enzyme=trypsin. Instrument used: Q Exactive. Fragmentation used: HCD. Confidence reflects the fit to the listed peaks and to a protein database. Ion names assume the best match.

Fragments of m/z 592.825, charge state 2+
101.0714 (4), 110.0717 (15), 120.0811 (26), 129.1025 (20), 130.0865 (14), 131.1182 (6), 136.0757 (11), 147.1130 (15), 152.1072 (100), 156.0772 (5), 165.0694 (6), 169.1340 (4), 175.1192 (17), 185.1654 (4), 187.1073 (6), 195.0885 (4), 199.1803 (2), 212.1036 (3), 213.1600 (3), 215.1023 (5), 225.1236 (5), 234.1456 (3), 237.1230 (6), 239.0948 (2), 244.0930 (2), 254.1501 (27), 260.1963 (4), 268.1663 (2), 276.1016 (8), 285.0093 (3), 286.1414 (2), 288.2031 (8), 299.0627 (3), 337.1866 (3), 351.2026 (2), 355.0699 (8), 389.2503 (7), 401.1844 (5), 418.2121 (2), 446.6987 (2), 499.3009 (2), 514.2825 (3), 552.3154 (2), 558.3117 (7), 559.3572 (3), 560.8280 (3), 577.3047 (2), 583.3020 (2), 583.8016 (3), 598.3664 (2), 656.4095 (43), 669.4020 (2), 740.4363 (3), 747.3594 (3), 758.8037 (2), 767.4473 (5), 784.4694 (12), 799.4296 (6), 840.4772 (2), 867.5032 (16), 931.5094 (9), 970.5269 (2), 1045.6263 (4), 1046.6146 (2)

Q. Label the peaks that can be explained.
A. 175.1192 (y1+); 288.2031 (y2+); 389.2503 (y3+); 559.3572 (y5+); 656.4095 (y6+); 784.4694 (y7+); 931.5094 (y8+); 254.1501 (b2+); 401.1844 (b3+); 767.4473 (y7-NH3+); 867.5032 (y8-CH4SO+); 237.1230 (b2-NH3+); 337.1866 (b3-CH4SO+); 560.8280 (parent-CH4SO++); 268.1663 (int. PGI); 101.0714 (immonium Q)

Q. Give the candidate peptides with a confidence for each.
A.
- GK(+68.03)M(+15.99)QPGITLR 0.99

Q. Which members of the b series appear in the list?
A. b2 and b3.

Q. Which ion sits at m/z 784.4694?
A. m/z 784.4694 is labelled y7+, which refers to the last 7 residues (QPGITLR), charge 1+.

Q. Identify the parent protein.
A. Aconitate hydratase B (acnB, P36683), residues 538 to 547.

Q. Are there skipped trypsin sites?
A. The peptide contains none.